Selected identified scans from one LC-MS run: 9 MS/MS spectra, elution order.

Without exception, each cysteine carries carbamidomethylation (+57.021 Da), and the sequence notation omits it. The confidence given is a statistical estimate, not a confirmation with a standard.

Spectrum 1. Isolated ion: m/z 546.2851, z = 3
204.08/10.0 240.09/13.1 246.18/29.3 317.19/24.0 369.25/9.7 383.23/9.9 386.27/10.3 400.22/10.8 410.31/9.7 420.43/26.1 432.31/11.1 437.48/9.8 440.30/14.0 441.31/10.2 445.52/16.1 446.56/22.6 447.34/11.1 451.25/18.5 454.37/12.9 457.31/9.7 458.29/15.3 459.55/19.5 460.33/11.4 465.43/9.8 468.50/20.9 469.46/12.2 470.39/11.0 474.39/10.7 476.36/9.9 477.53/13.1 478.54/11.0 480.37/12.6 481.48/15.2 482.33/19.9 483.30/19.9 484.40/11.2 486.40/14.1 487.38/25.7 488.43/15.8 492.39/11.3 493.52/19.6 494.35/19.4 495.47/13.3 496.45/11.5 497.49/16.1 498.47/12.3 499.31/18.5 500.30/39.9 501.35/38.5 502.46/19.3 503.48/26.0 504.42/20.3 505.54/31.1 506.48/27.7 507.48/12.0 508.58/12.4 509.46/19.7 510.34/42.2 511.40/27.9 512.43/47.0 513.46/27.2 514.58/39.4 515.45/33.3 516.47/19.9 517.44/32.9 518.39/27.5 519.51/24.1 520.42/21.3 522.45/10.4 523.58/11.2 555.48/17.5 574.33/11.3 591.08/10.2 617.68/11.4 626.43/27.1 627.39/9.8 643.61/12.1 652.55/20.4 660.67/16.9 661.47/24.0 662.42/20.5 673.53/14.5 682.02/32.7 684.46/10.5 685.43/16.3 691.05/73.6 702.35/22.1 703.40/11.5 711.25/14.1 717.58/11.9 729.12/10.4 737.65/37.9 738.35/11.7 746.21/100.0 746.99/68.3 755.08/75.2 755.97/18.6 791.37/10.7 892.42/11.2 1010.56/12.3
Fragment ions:
y_2 204.08
y_3 317.19
b_3 386.27
y_7^2 420.43
b_4 457.31
b_9^2 or y_8-H2O^2 468.50
y_8^2 477.53
y_9^2 505.54
b_5-H2O 510.34
y_10^2 555.48
y_5 574.33
y_11^2 591.08
y_12^2 626.43
b_7 or y_6-H2O 684.46
y_13^2 691.05
y_6 702.35
y_6 isotope 703.40
b_13^2 717.58
b_14^2 746.21
y_14^2 755.08
y_9 1010.56
Hits:
#1 KQEAAVGNHQQELGK [99%]
Precursor error: +0.4 ppm | Share of listed intensity explained: 28% | Backbone bonds with an ion: 13 of 14

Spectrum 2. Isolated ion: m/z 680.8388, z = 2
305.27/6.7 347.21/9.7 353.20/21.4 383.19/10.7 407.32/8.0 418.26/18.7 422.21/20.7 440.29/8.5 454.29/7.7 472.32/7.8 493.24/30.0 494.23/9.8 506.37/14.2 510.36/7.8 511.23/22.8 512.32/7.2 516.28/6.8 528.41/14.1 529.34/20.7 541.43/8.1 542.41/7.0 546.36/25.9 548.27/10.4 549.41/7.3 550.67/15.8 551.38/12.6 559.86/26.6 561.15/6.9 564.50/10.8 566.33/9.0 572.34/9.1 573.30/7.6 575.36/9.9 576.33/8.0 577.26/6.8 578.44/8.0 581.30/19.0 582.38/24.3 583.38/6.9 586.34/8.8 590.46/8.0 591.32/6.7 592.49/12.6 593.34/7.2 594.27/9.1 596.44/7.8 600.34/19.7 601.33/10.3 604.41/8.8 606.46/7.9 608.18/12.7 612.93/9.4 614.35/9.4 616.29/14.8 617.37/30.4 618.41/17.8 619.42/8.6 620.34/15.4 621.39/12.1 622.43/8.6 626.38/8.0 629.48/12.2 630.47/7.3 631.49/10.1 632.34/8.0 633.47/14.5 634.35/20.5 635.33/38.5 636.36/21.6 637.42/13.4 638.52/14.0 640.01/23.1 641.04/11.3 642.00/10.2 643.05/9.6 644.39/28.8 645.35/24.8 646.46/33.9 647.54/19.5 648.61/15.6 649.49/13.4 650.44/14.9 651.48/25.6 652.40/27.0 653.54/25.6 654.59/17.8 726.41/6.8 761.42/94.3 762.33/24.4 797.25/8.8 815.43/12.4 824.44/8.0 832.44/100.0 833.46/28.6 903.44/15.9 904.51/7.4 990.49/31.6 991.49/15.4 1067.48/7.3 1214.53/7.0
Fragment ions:
y_3 347.21
b_3-H2O 353.20
y_4 418.26
b_4-H2O 440.29
b_5-H2O 511.23
b_5 529.34
y_5 546.36
y_12^2 559.86
a_6 572.34
b_6-H2O 582.38
b_6 600.34
b_6 isotope 601.33
y_6 617.37
b_8-H2O 726.41
y_8 761.42
y_8 isotope 762.33
b_9 815.43
y_9 832.44
y_9 isotope 833.46
y_10 903.44
y_10 isotope 904.51
y_11 990.49
y_11 isotope 991.49
b_12-H2O 1067.48
b_13 1214.53
Hits:
#1 ELQSAASGAQAAEK [99%]
Precursor error: +0.0 ppm | Share of listed intensity explained: 38% | Backbone bonds with an ion: 10 of 13

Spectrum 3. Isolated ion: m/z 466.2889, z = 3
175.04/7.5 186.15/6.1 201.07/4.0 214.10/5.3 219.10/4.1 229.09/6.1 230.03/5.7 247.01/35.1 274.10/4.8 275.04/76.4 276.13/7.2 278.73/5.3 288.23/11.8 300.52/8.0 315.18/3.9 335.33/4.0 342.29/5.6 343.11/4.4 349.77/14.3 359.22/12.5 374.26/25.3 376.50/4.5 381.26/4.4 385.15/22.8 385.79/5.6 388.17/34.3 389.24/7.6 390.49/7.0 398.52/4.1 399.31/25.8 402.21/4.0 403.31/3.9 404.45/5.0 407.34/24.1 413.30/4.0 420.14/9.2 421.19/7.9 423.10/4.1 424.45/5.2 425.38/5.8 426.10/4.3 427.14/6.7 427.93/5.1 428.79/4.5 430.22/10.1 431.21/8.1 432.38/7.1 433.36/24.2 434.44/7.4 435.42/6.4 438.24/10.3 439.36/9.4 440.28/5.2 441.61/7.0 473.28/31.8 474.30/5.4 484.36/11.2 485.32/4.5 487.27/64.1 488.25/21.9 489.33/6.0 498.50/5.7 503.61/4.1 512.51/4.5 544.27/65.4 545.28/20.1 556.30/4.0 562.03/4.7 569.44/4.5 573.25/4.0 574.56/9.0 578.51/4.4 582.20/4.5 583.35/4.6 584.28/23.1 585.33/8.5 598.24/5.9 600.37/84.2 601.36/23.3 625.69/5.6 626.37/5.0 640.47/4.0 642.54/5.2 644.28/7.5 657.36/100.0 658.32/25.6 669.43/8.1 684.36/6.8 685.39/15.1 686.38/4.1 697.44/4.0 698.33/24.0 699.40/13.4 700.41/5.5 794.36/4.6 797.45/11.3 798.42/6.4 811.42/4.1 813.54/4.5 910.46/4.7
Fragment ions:
y_2 275.04
b_7^2 349.77
y_3 374.26
b_8^2 399.31
y_7^2 407.34
y_4 487.27
y_4 isotope 488.25
b_6 584.28
b_6 isotope 585.33
y_5 600.37
y_5 isotope 601.36
b_7 698.33
b_8 797.45
b_8 isotope 798.42
y_7 813.54
b_9 910.46
Hits:
#1 IKDAGVNVLLVQK [99%]
Precursor error: -0.1 ppm | Share of listed intensity explained: 35% | Backbone bonds with an ion: 6 of 12

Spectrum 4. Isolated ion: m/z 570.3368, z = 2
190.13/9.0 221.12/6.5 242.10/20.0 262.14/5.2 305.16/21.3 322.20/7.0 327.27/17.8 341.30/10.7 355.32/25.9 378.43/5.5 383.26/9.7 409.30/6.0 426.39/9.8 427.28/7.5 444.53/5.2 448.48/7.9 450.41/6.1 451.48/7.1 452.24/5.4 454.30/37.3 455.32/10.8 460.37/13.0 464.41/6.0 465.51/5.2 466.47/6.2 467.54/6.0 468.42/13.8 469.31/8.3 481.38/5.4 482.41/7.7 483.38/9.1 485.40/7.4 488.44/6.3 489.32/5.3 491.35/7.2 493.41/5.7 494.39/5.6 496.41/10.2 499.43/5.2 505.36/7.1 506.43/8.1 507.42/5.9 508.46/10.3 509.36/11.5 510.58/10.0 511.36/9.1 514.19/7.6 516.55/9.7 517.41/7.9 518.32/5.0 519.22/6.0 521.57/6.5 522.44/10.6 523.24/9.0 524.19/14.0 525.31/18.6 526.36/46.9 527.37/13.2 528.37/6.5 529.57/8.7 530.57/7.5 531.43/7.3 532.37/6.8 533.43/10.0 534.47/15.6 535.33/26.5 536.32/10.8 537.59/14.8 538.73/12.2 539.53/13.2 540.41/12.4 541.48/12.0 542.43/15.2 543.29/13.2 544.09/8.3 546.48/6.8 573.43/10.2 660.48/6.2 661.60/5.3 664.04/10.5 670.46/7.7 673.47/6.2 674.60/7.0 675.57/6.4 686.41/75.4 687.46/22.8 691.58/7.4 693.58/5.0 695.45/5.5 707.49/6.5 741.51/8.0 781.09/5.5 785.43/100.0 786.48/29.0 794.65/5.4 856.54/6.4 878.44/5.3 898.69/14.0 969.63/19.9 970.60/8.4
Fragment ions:
b_3 242.10
a_4 327.27
b_4 355.32
a_5 426.39
b_5 454.30
b_5 isotope 455.32
y_5 573.43
y_6 686.41
y_6 isotope 687.46
y_7 785.43
y_7 isotope 786.48
y_8 898.69
y_9 969.63
y_9 isotope 970.60
Hits:
#1 VAAIVLPEAEK [98%]
Precursor error: -0.6 ppm | Share of listed intensity explained: 34% | Backbone bonds with an ion: 5 of 10

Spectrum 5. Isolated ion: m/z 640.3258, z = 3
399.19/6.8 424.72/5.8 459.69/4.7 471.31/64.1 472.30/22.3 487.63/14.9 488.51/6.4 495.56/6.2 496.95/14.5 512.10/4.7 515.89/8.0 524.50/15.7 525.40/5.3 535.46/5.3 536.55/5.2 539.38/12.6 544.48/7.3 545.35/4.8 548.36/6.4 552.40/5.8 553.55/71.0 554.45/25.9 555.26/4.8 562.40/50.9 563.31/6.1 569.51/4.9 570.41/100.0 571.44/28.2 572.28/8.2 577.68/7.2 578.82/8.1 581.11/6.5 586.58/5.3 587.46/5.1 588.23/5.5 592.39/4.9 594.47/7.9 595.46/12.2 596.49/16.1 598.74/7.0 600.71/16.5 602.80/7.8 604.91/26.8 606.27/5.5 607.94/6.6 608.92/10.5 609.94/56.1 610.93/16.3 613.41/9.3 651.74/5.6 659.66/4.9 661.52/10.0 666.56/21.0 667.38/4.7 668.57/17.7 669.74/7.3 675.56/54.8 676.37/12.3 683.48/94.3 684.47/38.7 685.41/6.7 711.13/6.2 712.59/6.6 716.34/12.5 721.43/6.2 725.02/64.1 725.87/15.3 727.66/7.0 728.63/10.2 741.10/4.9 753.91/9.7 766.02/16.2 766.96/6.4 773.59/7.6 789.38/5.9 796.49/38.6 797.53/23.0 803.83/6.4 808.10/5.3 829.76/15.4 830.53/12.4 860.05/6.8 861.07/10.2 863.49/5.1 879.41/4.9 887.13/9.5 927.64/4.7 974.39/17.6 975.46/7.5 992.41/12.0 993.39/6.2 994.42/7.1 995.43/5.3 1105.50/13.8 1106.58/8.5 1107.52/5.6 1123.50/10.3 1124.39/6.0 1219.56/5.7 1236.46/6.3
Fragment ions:
y_4 471.31
y_4 isotope 472.30
b_8^2 496.95
b_9^2 562.40
y_5 570.41
y_5 isotope 571.44
b_10-H2O^2 609.94
b_11-H2O^2 or y_6-NH3 666.56
b_11^2 675.56
y_6 683.48
y_6 isotope 684.47
b_12^2 725.02
y_7 796.49
y_7 isotope 797.53
b_7 879.41
b_15^2 887.13
y_8 927.64
b_8-H2O 974.39
b_8-H2O isotope 975.46
b_8 992.41
b_8 isotope 993.39
b_9 1123.50
b_9 isotope 1124.39
b_10 1236.46
Hits:
#1 ESDM[Oxidation]RDELMLIVPVQK [95%]
Precursor error: +0.8 ppm | Share of listed intensity explained: 51% | Backbone bonds with an ion: 7 of 15

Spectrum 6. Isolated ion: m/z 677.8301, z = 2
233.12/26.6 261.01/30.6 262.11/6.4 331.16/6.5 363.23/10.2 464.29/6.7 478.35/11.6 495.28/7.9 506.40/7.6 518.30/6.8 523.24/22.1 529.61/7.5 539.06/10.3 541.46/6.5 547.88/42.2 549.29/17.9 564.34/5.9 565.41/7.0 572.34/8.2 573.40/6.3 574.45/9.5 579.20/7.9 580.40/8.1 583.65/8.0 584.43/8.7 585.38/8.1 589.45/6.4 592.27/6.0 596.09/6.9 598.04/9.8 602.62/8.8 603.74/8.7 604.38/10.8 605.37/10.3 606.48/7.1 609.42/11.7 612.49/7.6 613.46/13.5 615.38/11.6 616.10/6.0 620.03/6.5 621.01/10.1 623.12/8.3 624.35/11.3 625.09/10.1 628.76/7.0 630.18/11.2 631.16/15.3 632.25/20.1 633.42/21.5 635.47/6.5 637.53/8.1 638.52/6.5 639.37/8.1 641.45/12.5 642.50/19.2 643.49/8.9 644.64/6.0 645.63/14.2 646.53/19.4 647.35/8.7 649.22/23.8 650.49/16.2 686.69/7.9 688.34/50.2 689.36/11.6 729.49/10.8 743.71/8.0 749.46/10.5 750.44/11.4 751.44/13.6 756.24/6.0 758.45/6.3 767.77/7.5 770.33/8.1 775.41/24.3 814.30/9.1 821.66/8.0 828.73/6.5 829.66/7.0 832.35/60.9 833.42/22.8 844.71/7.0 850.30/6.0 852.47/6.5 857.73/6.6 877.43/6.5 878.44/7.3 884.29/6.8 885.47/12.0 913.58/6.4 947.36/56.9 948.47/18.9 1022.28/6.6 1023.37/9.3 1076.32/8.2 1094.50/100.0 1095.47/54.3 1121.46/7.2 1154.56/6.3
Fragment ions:
a_2 233.12
b_2 261.01
y_3 363.23
y_4 478.35
a_4 495.28
b_4 523.24
y_10^2 547.88
b_5 580.40
y_11^2 604.38
b_6-H2O 649.22
y_6 688.34
y_6 isotope 689.36
y_7 775.41
y_8 832.35
y_8 isotope 833.42
b_8 877.43
y_9 947.36
y_9 isotope 948.47
y_10 1094.50
y_10 isotope 1095.47
b_10 1121.46
Hits:
#1 FLFDGSPIDESK [99%]
Precursor error: +0.3 ppm | Share of listed intensity explained: 46% | Backbone bonds with an ion: 9 of 11

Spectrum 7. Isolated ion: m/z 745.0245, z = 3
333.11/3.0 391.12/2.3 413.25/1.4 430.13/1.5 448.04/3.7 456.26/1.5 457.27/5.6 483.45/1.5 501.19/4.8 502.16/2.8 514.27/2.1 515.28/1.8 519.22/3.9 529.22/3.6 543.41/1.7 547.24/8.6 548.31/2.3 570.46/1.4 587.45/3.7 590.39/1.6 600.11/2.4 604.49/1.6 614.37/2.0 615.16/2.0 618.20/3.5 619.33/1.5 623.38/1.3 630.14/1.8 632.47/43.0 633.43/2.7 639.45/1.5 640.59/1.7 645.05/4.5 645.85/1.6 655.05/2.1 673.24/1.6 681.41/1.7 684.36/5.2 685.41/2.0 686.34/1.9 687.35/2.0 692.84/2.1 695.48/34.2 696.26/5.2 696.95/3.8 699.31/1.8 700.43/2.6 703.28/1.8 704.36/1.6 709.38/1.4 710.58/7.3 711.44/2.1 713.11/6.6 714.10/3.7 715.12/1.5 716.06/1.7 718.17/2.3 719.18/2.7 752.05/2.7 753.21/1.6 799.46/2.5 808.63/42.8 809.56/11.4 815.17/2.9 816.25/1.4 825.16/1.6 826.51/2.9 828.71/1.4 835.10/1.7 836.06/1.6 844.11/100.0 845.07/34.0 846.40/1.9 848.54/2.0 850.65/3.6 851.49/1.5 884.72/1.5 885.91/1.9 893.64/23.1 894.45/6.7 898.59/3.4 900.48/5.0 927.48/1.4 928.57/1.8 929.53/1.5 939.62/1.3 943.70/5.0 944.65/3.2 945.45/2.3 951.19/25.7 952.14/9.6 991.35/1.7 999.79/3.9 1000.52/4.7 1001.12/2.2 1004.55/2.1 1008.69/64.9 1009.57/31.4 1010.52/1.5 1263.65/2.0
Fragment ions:
b_3 333.11
b_4 448.04
y_4 457.27
a_5 519.22
b_5-H2O 529.22
b_5 547.24
b_5 isotope 548.31
y_10^2 587.45
b_6 618.20
b_6 isotope 619.33
y_11^2 645.05
y_6 684.36
y_6 isotope 685.41
y_12^2 695.48
y_13^2 752.05
y_14^2 808.63
y_15^2 844.11
y_16^2 893.64
y_8 900.48
y_17^2 951.19
y_18^2 1008.69
Hits:
#1 GCDDVALITDCISENLPGKR [99%]
Precursor error: +0.1 ppm | Share of listed intensity explained: 53% | Backbone bonds with an ion: 12 of 19

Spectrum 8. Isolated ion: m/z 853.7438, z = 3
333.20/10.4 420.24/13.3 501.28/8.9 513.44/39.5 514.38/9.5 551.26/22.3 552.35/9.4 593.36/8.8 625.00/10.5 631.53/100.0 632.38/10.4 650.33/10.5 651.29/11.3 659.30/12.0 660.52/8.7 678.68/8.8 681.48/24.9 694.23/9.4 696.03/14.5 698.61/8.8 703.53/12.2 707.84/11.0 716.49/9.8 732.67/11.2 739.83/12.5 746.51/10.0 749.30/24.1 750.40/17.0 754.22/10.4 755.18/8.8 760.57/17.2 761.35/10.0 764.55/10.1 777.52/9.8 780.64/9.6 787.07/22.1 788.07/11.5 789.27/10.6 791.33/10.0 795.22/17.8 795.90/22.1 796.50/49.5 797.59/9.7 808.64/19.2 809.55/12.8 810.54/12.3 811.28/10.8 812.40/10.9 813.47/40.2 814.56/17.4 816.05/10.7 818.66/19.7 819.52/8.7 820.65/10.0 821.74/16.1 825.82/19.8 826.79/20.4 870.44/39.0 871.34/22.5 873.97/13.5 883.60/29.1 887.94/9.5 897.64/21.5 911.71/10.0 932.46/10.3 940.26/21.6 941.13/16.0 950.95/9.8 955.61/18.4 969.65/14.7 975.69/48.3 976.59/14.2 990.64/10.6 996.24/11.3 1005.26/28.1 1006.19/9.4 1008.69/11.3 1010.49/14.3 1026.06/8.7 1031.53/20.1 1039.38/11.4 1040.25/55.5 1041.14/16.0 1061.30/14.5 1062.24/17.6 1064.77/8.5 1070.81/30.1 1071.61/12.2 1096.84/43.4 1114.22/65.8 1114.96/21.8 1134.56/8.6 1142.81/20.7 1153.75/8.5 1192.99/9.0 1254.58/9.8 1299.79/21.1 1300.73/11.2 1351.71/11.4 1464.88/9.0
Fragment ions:
y_3 333.20
y_4 420.24
b_5 513.44
b_5 isotope 514.38
y_5 551.26
y_5 isotope 552.35
b_12^2 625.00
y_6 650.33
b_6-NH3 659.30
b_14^2 696.03
b_15^2 760.57
b_7 791.33
b_16^2 795.90
y_7 813.47
y_7 isotope 814.56
y_8 870.44
y_8 isotope 871.34
b_18^2 873.97
b_19^2 955.61
y_9 969.65
b_20^2 1005.26
y_10 1040.25
y_10 isotope 1041.14
b_21^2 1070.81
b_22^2 1114.22
b_23^2 1142.81
b_24^2 or y_24-H2O^2 1192.99
Hits:
#1 RGEIGYDAESVAAAEAVGYVMSGTR [99%]
Precursor error: +1.0 ppm | Share of listed intensity explained: 34% | Backbone bonds with an ion: 13 of 24

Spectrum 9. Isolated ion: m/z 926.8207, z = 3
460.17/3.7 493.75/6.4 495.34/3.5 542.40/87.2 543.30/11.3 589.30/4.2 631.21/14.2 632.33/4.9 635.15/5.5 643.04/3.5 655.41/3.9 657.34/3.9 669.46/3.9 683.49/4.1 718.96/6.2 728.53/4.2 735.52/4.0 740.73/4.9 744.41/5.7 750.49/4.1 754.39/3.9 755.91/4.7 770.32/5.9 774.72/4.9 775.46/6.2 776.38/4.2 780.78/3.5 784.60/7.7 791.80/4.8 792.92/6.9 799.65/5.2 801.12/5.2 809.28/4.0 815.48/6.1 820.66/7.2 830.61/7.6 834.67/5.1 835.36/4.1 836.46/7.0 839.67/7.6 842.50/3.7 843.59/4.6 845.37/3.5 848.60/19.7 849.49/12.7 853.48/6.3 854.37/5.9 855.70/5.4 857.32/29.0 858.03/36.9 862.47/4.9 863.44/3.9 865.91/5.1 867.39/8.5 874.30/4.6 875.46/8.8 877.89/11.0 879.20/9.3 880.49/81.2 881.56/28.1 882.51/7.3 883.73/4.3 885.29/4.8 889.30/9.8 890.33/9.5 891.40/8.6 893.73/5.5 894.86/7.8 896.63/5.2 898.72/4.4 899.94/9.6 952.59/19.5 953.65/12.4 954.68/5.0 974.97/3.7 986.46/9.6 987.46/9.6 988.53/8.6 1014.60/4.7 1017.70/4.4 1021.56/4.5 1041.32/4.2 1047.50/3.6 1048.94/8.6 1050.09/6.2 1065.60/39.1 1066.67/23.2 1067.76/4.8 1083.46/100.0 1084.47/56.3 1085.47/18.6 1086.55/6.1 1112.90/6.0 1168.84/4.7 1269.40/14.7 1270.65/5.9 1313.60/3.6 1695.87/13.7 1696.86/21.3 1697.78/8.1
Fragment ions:
y_3 460.17
y_9^2 542.40
y_4 589.30
b_6 683.49
b_8-NH3 836.46
b_16^2 848.60
b_8 853.48
y_15^2 857.32
y_7 889.30
b_9 952.59
b_9 isotope 953.65
y_8 986.46
y_19^2 1048.94
b_10 1065.60
b_10 isotope 1066.67
y_9 1083.46
y_9 isotope 1084.47
y_11 1269.40
b_16 1695.87
Hits:
#1 ALKELQGIVLPFAEGEPPNGEEVWR [99%]
Precursor error: +0.5 ppm | Share of listed intensity explained: 42% | Backbone bonds with an ion: 10 of 24

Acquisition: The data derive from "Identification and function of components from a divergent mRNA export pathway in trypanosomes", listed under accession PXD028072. Source species: Trypanosoma cruzi Dm28c. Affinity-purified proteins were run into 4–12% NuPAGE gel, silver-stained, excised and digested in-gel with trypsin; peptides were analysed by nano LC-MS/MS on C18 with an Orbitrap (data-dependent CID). Conditions of this sample: strain: Dm28c; treatment: pull-down bait TcSub2. Digest: trypsin. The instrument used was LTQ Orbitrap XL ETD. The fragment scans are low resolution (about ±0.5 m/z).